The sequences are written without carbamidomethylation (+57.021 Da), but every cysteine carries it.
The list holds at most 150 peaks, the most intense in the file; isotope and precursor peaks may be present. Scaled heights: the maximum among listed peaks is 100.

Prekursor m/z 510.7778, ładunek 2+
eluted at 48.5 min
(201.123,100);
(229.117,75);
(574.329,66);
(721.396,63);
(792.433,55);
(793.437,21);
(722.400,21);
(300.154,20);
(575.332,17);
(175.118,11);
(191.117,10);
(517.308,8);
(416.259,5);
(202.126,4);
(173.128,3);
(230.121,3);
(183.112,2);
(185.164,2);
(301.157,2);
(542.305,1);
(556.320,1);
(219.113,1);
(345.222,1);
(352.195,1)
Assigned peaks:
175.118: y1
345.222: y3
416.259: y4
517.308: y5
574.329: y6
721.396: y7
792.433: y8
229.117: b2
300.154: b3
556.320: y6-H2O
352.195: y7-H2O++
201.123: a2
191.117: AF-CO internal
219.113: AF internal
202.126: a2 iso1
230.121: b2 iso1
301.157: b3 iso1
575.332: y6 iso1
722.400: y7 iso1
793.437: y8 iso1
Putative peptide: DLAFGTAGLR, firm
Modified residues: none
Error: +1.0 ppm
Explained intensity: 98%

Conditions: Proteolytic enzyme: trypsin. The instrument used was Q Exactive HF.